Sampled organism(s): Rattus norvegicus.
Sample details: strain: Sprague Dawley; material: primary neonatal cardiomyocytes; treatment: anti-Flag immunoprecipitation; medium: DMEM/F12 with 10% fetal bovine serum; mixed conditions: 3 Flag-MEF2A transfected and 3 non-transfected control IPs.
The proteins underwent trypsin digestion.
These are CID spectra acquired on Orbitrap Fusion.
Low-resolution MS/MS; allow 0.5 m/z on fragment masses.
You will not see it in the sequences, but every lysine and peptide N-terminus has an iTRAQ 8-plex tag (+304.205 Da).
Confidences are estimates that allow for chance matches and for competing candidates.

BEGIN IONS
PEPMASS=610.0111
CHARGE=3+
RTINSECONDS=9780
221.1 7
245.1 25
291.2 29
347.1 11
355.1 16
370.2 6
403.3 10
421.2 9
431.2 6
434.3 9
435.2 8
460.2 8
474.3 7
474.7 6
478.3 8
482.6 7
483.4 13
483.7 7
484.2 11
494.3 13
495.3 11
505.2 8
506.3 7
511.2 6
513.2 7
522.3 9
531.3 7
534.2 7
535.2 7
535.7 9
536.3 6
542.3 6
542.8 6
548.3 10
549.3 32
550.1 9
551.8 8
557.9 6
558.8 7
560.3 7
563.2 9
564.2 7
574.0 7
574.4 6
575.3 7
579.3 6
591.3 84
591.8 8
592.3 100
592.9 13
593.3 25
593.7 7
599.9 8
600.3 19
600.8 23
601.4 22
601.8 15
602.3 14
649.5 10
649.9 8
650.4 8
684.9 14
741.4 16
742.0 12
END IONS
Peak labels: 347.1 is y3 +GDR | 460.2 is y4 +I | 531.3 is y5 +A | 592.3 is y11++ | 649.5 is b9++ | 684.9 is b10++ +A | 741.4 is b11++ +I
Best match: VIQYFASIAAIGDR
Match confidence: 90%
Close rivals: none
Chemical formula: C77[13C]7H134N21[15N]O23 | Precursor error: -4.5 ppm | Matched intensity: 20% | Backbone bonds with an ion: 4 of 13 | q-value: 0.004 | Stretches of unproven order: V1-Q3, Y4-A9, G12-R14